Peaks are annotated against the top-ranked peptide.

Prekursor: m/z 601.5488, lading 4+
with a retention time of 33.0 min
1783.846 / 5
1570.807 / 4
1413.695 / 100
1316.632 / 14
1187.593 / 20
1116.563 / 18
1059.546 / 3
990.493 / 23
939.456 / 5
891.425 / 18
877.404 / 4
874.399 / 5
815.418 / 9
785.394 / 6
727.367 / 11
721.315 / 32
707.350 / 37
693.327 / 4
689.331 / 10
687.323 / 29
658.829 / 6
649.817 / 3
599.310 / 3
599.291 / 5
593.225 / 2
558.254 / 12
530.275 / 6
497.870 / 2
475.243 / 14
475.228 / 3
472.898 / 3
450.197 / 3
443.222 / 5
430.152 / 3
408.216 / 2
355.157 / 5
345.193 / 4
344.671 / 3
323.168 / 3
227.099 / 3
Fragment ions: [(475.243, "y3 +HYR"), (687.323, "y5 +PD"), (815.418, "y6 +K"), (408.216, "y6++"), (1059.546, "y8 +PF"), (530.275, "y8++"), (1116.563, "y9 +G"), (1187.593, "y10 +A"), (1316.632, "y11 +E"), (658.829, "y11++"), (1413.695, "y12 +P"), (707.350, "y12++"), (785.394, "y14++ +GV"), (443.222, "b4"), (558.254, "b5 +D"), (721.315, "b6 +Y"), (891.425, "b8 +IG"), (990.493, "b9 +V"), (689.331, "b19+++"), (649.817, "y11-H2O++"), (227.099, "b2-NH3"), (355.157, "b3-NH3"), (874.399, "b8-NH3"), (693.327, "a6")]
Putative IDs:
1. KDQADYIGVPEAGPFKPDHYR (prob. 99%)
Modified residues: none
Molecular formula: C109H159N29O33
Monoisotopic mass: 2402.1655 Da
Precursor error: +0.2 ppm
Explained intensity: 86%
Bond coverage: 14 of 20
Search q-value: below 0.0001
Protein match: Adenosylhomocysteinase (ahcY, Q9ABH0)
Protein positions: 442-462
Taxon: Caulobacter vibrioides
Order taken from the database: K1-A4, P14-F15, P17-D18, Y20-R21

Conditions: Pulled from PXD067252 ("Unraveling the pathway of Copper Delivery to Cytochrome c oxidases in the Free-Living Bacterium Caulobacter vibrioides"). Sampled organism(s): Caulobacter vibrioides NA1000. Recorded for this sample: strain: NA1000; material: whole cells. Enzyme: trypsin. Data acquired on timsTOF Pro.